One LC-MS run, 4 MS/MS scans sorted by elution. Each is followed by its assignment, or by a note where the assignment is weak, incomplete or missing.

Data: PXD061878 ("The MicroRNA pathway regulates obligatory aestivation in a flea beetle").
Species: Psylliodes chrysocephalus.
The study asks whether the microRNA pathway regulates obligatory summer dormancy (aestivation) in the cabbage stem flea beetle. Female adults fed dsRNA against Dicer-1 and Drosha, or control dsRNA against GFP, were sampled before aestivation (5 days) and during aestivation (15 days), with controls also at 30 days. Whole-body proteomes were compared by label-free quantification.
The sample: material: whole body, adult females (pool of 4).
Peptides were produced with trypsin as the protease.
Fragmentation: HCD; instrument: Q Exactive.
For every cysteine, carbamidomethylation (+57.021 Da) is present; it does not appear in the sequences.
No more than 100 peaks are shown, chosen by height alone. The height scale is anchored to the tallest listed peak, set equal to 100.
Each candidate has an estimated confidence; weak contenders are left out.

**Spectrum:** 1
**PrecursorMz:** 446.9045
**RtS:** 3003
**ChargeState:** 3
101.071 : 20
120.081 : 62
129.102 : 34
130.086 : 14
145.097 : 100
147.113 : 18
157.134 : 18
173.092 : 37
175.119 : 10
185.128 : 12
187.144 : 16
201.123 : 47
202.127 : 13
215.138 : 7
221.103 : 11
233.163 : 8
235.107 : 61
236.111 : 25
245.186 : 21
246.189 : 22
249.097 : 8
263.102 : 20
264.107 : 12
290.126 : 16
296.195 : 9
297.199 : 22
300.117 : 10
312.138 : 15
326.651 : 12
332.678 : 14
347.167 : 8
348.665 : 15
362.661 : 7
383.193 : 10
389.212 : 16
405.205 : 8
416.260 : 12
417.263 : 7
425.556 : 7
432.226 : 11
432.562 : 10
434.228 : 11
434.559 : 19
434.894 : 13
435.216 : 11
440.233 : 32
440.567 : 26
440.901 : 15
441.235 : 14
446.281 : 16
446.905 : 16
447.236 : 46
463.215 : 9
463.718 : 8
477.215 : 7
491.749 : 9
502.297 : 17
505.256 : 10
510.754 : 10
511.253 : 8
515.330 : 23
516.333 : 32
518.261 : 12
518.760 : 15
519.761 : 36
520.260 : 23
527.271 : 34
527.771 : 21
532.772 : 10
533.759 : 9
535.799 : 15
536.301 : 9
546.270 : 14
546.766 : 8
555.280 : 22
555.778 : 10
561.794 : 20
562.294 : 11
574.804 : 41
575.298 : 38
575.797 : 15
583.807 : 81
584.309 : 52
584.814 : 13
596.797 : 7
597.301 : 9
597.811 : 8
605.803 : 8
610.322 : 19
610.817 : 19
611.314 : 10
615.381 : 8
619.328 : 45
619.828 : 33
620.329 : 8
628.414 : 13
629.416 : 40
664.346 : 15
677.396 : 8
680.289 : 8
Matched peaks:
- y(1), 147.113
- y(3), 389.212
- y(4), 502.297
- y(5), 615.381
- y(7)++, 435.216
- y(8)++, 491.749
- y(9)++, 527.271
- y(10)++, 583.807
- y(11)++, 619.328
- b(2), 173.092
- y(1)-H2O, 129.102
- y(1)-NH3, 130.086
- y(9)-H2O++, 518.261
- y(9)-NH3++, 518.760
- y(10)-H2O++, 574.804
- y(10)-NH3++, 575.298
- y(11)-H2O++, 610.322
- y(11)-NH3++, 610.817
- a(2), 145.097
- parent+++, 446.905
- Imm-Q, 101.071
- y(9)++ isotope, 527.771
- y(10)-NH3++ isotope, 575.797
- y(10)++ isotope, 584.309
- y(10)++ 2nd isotope, 584.814
- y(11)-NH3++ isotope, 611.314
- y(11)++ isotope, 619.828
- y(11)++ 2nd isotope, 620.329
Shortlist:
1. TALAIDTIINQK plus a potassium ion in place of a proton (+37.956 Da), site not determined (confidence 90%)
Observed mass: 1337.692 Da

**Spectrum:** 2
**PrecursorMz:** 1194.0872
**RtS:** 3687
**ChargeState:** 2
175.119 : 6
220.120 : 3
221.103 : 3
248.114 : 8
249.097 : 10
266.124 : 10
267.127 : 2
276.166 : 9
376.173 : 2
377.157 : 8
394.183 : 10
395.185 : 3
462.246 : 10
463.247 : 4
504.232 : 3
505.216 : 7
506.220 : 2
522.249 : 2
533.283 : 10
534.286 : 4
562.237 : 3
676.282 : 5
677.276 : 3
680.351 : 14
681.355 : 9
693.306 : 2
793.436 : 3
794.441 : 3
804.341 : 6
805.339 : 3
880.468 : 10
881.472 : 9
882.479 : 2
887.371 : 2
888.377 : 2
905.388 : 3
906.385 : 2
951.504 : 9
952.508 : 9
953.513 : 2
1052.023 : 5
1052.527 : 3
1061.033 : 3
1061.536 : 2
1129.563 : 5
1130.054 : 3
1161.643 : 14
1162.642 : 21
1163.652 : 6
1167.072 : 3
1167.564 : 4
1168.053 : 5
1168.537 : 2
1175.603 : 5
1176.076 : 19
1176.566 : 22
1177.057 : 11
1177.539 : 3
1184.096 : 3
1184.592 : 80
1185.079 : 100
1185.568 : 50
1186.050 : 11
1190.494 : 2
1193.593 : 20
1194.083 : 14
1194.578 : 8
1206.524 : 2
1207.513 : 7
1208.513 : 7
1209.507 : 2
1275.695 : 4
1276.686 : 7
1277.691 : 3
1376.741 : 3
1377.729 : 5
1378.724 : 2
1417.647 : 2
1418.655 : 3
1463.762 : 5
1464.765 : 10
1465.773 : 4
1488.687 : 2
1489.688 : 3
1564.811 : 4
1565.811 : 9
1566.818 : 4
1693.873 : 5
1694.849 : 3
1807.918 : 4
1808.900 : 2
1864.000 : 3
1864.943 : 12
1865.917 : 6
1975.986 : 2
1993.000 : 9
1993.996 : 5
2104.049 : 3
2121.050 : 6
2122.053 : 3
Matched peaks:
- y(1), 175.119
- y(2), 276.166
- y(3), 462.246
- y(4), 533.283
- y(5), 680.351
- y(6), 793.436
- y(7), 880.468
- y(8), 951.504
- y(10), 1161.643
- y(11), 1275.695
- y(12), 1376.741
- y(13), 1463.762
- y(14), 1564.811
- b(2), 266.124
- b(3), 394.183
- b(6), 693.306
- y(19)-NH3++, 1052.023
- b(2)-H2O, 248.114
- b(2)-NH3, 249.097
- b(3)-H2O, 376.173
- b(3)-NH3, 377.157
- b(4)-H2O, 504.232
- b(4)-NH3, 505.216
- b(5)-NH3, 562.237
- b(6)-NH3, 676.282
- b(7)-NH3, 804.341
- b(8)-NH3, 905.388
- b(11)-H2O, 1206.524
- b(11)-NH3, 1207.513
- b(13)-NH3, 1417.647
- b(14)-NH3, 1488.687
- b(2) isotope, 267.127
- b(3) isotope, 395.185
- y(3) isotope, 463.247
- b(4)-NH3 isotope, 506.220
- y(4) isotope, 534.286
- y(5) isotope, 681.355
- y(6) isotope, 794.441
- b(7)-NH3 isotope, 805.339
- y(7) isotope, 881.472
- y(7) 2nd isotope, 882.479
- b(8)-NH3 isotope, 906.385
- y(8) isotope, 952.508
- y(8) 2nd isotope, 953.513
- y(19)-NH3++ isotope, 1052.527
- y(10) isotope, 1162.642
- y(10) 2nd isotope, 1163.652
- b(11)-NH3 isotope, 1208.513
- b(11)-NH3 2nd isotope, 1209.507
- b(13)-NH3 isotope, 1418.655
- y(13) isotope, 1464.765
- y(13) 2nd isotope, 1465.773
- b(14)-NH3 isotope, 1489.688
- y(14) isotope, 1565.811
- y(14) 2nd isotope, 1566.818
Shortlist:
1. QHQQGNQTSTNPIASIFAWTR isolated at M+2 (confidence 90%)
2. QHQQGNQTSTN[Deamidated]PIASIFAWTR isolated at M+1 (confidence 5%)
A deamidated peptide is hard to tell from a heavier isotope of the unmodified one.
Calculated monoisotopic mass: 2384.1622 Da | Bond coverage: 16 of 20 | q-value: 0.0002 | Observed mass: 2386.160 Da (M+2 peak) | Order not shown by the fragments: Q1-H2, Q4-N6, P12-I13

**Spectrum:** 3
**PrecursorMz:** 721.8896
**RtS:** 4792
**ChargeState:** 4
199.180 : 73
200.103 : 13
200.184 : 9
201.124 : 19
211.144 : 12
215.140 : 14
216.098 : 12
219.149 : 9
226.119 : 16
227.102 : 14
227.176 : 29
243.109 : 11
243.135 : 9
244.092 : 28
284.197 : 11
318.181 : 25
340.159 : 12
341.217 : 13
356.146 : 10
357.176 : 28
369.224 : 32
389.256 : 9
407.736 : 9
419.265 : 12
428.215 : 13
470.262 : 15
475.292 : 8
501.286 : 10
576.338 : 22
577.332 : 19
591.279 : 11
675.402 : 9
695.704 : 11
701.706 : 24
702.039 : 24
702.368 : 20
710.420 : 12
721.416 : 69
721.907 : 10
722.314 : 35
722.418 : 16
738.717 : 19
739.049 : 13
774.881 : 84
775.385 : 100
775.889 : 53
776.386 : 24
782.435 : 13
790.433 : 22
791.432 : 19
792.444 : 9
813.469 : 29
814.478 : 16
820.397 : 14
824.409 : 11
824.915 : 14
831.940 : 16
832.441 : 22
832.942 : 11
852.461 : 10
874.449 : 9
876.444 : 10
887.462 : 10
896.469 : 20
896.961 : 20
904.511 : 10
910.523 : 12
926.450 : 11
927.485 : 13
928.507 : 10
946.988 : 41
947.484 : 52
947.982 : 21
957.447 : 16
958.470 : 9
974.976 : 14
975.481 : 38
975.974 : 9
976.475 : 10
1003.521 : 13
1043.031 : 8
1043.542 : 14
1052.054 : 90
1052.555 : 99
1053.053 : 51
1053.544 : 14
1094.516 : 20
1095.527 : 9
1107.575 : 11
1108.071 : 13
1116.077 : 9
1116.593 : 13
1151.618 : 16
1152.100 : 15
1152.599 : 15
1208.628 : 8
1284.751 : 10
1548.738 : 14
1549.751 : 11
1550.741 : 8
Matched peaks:
- y(7), 820.397
- y(8), 957.447
- y(9), 1094.516
- y(13)++, 775.385
- y(14)++, 831.940
- y(15)++, 896.469
- y(16)++, 946.988
- y(17)++, 1003.521
- y(18)++, 1052.054
- y(18)+++, 701.706
- y(19)++, 1116.077
- y(20)++, 1151.618
- b(2), 227.176
- b(3), 341.217
- b(4), 470.262
- b(7), 782.435
- y(15)-H2O++, 887.462
- y(18)-H2O++, 1043.031
- y(18)-NH3++, 1043.542
- y(19)-NH3++, 1107.575
- a(2), 199.180
- int. INQ[Deamidated], 357.176
- int. NQ[Deamidated]LA, 428.215
- a(2) isotope, 200.184
- y(18)+++ isotope, 702.039
- y(18)+++ 2nd isotope, 702.368
- y(13)++ isotope, 775.889
- y(13)++ 2nd isotope, 776.386
- y(14)++ isotope, 832.441
- y(14)++ 2nd isotope, 832.942
- y(16)++ isotope, 947.484
- y(16)++ 2nd isotope, 947.982
- y(18)++ isotope, 1052.555
- y(18)++ 2nd isotope, 1053.053
- y(9) isotope, 1095.527
- y(19)-NH3++ isotope, 1108.071
Shortlist:
1. IINQ[Deamidated]LAQPLTEITQLIHHNMSALER (confidence 70%)
2. IIN[Deamidated]QLAQPLTEITQLIHHNMSALER (confidence 15%)
3. IINQLAQ[Deamidated]PLTEITQLIHHNMSALER (confidence 10%)
These differ only in where the modification sits.
Observed mass: 2883.529 Da

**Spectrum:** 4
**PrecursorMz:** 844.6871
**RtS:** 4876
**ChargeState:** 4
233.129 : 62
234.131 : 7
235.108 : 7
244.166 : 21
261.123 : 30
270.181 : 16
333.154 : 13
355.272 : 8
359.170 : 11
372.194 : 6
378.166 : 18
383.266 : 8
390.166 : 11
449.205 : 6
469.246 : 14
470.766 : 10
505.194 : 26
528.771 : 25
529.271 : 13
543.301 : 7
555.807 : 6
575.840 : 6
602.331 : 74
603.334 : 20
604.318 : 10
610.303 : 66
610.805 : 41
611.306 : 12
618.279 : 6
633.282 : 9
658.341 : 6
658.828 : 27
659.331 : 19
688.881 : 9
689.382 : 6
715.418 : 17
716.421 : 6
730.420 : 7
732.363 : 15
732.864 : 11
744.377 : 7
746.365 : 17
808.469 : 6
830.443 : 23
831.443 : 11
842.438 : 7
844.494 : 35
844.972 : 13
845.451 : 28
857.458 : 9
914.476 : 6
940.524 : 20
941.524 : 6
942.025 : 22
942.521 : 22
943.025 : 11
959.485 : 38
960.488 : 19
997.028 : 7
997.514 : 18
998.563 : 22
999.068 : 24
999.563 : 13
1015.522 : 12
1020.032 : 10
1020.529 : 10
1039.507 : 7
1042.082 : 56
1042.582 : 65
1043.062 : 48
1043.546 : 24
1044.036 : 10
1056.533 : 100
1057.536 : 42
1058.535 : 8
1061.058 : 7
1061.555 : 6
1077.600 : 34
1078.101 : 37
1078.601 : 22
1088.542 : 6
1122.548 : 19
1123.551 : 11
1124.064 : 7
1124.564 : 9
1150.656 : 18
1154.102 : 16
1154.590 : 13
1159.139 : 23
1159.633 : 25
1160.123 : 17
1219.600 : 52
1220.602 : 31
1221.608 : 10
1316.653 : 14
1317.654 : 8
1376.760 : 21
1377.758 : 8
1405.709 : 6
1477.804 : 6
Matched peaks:
- y(2), 244.166
- y(5), 602.331
- y(6), 715.418
- y(7), 830.443
- y(8), 959.485
- y(9), 1122.548
- y(10), 1219.600
- y(10)++, 610.303
- b(3), 270.181
- b(4), 383.266
- b(5), 543.301
- b(8), 744.377
- b(9), 857.458
- b(10), 914.476
- b(11), 1015.522
- y(11)-NH3++, 658.341
- a(4), 355.272
- int. PNF, 359.170
- int. PYE, 390.166
- int. PYED, 505.194
- int. PYEDI, 618.279
- y(5) isotope, 603.334
- y(10)++ isotope, 610.805
- y(10)++ 2nd isotope, 611.306
- y(6) isotope, 716.421
- y(7) isotope, 831.443
- y(8) isotope, 960.488
- y(9) isotope, 1123.551
- y(9) 2nd isotope, 1124.564
- y(10) isotope, 1220.602
- y(10) 2nd isotope, 1221.608
Shortlist:
1. VGIICGSGLGTLADALDDKIAIPYEDIPNFPK isolated at M+3 (confidence 90%)
Calculated monoisotopic mass: 3371.7323 Da | Bond coverage: 14 of 31 | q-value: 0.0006 | Observed mass: 3374.719 Da (M+3 peak) | Order not shown by the fragments: V1-I3, G6-G8, L12-I22, P28-F30, P31-K32